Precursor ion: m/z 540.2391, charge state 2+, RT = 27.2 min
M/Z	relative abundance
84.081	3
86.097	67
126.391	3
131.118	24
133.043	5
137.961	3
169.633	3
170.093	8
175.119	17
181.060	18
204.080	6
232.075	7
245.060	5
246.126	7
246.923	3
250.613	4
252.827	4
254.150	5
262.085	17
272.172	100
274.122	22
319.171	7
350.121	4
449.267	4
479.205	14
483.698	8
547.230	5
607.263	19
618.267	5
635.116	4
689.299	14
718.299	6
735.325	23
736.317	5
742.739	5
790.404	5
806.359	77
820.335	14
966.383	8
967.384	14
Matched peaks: 175.12: y1 | 319.17: y3 | 479.21: y4 | 607.26: y5 | 735.33: y6 | 806.36: y7 | 966.38: y8 | 483.70: y8++ | 274.12: b2 | 718.30: y6-NH3 | 246.13: a2 | 204.08: int C[Carbamidomethyl]A-CO | 232.08: int C[Carbamidomethyl]A | 86.10: imm(L/I) | 133.04: imm(C(cam))
Interpretation: IC[Carbamidomethyl]AQQC[Carbamidomethyl]SGR
Confidence: confident
Not ruled out: none
Molecular formula: C40H70N16O15S2
Calculated mass: 1078.4648 Da
Share of listed intensity explained: 51%
Order taken from the database: S7-G8

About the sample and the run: Taxon: Homo sapiens. The technique used to fragment the peptides was HCD.